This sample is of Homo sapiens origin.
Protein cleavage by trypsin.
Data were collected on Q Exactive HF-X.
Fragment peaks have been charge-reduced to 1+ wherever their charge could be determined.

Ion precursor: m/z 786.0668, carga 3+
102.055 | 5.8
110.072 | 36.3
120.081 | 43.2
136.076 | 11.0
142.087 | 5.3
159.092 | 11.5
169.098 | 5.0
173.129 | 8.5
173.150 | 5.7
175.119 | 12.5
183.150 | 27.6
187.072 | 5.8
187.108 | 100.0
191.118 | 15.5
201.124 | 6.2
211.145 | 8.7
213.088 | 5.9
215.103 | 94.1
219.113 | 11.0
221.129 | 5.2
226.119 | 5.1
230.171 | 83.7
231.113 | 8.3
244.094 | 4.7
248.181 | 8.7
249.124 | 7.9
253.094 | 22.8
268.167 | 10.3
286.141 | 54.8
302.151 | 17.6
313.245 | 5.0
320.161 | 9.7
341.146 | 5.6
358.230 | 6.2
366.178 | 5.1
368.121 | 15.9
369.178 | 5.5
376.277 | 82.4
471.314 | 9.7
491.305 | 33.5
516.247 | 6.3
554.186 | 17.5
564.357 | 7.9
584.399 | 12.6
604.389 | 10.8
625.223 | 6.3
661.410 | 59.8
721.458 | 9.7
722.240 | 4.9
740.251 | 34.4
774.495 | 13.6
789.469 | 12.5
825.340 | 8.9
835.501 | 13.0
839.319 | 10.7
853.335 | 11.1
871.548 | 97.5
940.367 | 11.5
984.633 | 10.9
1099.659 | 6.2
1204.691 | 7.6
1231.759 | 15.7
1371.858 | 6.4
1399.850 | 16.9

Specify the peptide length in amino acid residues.
20 residues long.

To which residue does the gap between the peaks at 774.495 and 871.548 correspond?
Taking the difference yields 97.053, in agreement with proline (P), residue mass 97.053.

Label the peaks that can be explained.
102.055  imm. E
110.072  imm. H
120.081  imm. F
173.129  internal TV-CO
183.150  internal IP-CO
187.072  internal GE
187.108  a2
191.118  internal AF-CO
201.124  internal TV
211.145  internal IP
215.103  b2
219.113  internal AF
221.129  internal FT-CO
230.171  intact tag
231.113  internal FT-H2O
244.094  internal GEG
249.124  internal FT
253.094  internal DH
268.167  internal PIG
286.141  b3
302.151  internal AFT-H2O
320.161  internal AFT
366.178  internal HDI
368.121  internal DHD
376.277  y1
491.305  y2
516.247  b5-H2O
604.389  y3
661.410  y4
774.495  y5
871.548  y6
984.633  y7
1099.659  y8

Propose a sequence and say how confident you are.
DVAFTVGEGEDHDIPIGIDK[TMT6plex] - almost certain, 99%

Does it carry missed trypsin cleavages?
No missed sites.

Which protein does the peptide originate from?
Peptidyl-prolyl cis-trans isomerase FKBP5 (FKBP5, Q13451), residues 185 to 204.

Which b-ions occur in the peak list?
b2 and b3.

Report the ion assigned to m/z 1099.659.
m/z 1099.659 is labelled y8, which refers to the last 8 residues (DIPIGIDK), charge 1+.